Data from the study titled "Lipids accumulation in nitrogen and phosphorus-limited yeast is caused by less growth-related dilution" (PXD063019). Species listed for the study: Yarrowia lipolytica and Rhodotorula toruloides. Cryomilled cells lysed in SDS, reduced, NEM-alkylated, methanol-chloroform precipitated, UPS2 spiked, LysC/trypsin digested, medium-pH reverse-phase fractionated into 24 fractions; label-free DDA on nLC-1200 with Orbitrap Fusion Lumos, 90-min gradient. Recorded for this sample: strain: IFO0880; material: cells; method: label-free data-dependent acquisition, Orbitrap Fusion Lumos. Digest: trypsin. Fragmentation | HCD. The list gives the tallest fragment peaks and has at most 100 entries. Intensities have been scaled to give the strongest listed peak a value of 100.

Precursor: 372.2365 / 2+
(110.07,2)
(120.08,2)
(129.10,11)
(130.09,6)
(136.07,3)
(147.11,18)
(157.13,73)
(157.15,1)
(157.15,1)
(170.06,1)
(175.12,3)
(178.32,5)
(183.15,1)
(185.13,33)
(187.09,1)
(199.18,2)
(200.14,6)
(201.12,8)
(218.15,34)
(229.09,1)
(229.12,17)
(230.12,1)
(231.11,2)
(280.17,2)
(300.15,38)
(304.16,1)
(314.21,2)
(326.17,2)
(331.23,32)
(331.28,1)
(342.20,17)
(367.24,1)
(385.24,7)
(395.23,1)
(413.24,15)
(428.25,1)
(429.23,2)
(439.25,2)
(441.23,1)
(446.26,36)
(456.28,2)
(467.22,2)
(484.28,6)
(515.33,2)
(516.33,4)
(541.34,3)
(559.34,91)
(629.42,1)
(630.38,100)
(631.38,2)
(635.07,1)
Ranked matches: {"LAIDLAK": "50%", "LALDIAK": "50%"}
Marked peaks for the first candidate: 129.10 = y1-H2O, 130.09 = y1-NH3, 147.11 = y1, 157.13 = a2, 185.13 = b2, 200.14 = y2-H2O, 201.12 = y2-NH3, 218.15 = y2, 229.12 = internal-ID, 280.17 = y5^2+, 300.15 = internal-AID, 314.21 = y3-NH3, 331.23 = y3, 342.20 = internal-IDL, 385.24 = a4, 395.23 = b4-H2O, 413.24 = b4, 428.25 = y4-H2O, 429.23 = y4-NH3, 446.26 = y4, 541.34 = y5-H2O, 559.34 = y5, 630.38 = y6